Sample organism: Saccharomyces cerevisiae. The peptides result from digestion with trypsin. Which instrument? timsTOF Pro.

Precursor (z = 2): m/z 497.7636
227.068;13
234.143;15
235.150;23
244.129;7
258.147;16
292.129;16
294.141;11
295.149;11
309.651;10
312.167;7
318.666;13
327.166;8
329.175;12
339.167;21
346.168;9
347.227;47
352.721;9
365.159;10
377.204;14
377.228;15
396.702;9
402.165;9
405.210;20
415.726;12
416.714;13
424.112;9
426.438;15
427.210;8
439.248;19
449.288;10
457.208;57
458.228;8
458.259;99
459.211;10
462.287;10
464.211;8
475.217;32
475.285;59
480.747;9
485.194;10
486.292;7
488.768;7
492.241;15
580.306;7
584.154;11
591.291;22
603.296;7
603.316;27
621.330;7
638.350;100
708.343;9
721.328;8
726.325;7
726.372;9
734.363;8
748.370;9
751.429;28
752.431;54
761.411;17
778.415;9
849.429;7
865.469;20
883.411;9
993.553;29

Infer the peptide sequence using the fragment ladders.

The precursor's neutral mass is 993.513 Da, given m/z 497.7636 and charge 2+.

y series, C-terminal residue first, counted from water plus a proton (19.018):
y2 234.143: +215.125 = maybe K + S; order not shown
y3 347.227: +113.084 = L/I
y4 475.285: +128.058 = Q
y5 638.350: +163.065 = Y
y6 751.429: +113.079 = L/I
y7 865.469: +114.040 = N
Remaining mass between the last y ion and MH+: 129.05 = E

From these steps alone: ENLYQL(215.125 Da). I and L are not distinguished.

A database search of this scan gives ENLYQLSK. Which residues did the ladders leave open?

215.125: SK, 215.127 by calculation
Calculated mass 993.513 Da; observed 993.513 Da.

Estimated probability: 99%
Fragment matches: 227.068 [b2-NH3], 234.143 [y2], 339.167 [b3-H2O], 347.227 [y3], 405.210 [LYQ internal], 458.259 [y4-NH3], 475.285 [y4], 492.241 [YQLS internal], 638.350 [y5], 751.429 [y6], 865.469 [y7]